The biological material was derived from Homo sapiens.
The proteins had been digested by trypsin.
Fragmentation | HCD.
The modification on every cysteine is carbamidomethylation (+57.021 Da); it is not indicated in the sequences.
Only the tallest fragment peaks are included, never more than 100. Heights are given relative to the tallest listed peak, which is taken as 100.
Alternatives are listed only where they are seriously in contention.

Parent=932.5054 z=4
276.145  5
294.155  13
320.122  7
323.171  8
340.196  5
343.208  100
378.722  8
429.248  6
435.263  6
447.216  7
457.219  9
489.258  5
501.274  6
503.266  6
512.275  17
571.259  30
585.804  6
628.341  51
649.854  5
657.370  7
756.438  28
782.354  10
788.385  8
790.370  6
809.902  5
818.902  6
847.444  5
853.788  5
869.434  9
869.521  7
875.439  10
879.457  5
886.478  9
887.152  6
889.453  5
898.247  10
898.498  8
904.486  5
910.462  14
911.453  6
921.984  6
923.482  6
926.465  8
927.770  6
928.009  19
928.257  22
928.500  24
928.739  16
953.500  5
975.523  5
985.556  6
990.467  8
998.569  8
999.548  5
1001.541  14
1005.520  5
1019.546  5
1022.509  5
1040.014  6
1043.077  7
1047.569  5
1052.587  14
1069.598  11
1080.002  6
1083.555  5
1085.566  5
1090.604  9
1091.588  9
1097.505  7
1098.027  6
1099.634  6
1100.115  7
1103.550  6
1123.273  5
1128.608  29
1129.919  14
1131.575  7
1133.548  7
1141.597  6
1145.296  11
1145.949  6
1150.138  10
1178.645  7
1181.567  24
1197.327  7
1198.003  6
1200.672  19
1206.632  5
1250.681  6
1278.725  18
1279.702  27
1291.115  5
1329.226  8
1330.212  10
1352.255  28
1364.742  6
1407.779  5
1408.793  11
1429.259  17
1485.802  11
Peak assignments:
* 276.145 = b3-H2O+
* 294.155 = b3+
* 340.196 = internal PNK
* 343.208 = y3+
* 378.722 = y7++
* 435.263 = y8++
* 447.216 = b8-NH3++
* 457.219 = b4+
* 503.266 = b9-H2O++
* 512.275 = b9++
* 571.259 = b5+
* 585.804 = b10++
* 628.341 = y6+
* 649.854 = y12-NH3++
* 657.370 = y18+++
* 756.438 = y7+
* 782.354 = b7+
* 869.521 = y8+
* 886.478 = b24+++
* 910.462 = b8+
* 927.770 = p-H2O++++
* 928.009 = p-NH3++++
* 928.257 = p-NH3++++ M+1
* 928.500 = p-NH3++++ M+2
* 985.556 = y18++
* 998.569 = y9+
* 1005.520 = b9-H2O+
* 1043.077 = y19++
* 1052.587 = b29+++
* 1069.598 = y10+
* 1090.604 = y30+++
* 1099.634 = y20++
* 1128.608 = b31+++
* 1150.138 = y21++
* 1200.672 = y22++
* 1278.725 = y24++
* 1279.702 = b23++
* 1329.226 = b24++
* 1352.255 = y25++
* 1364.742 = b25++
* 1408.793 = y26++
* 1429.259 = b26++
* 1485.802 = b27++
Leading candidate: HGVYNPNKIFGVTTLDIVRANTFVAELKGLDPAR picked at isotope +1 - 90%
Formula: C169H269N47O48; Calculated monoisotopic mass: 3725.0053 Da; Explained intensity: 62%; From protein: Malate dehydrogenase, mitochondrial (MDH2, P40926); Measured neutral mass: 3725.992 Da (M+1 peak)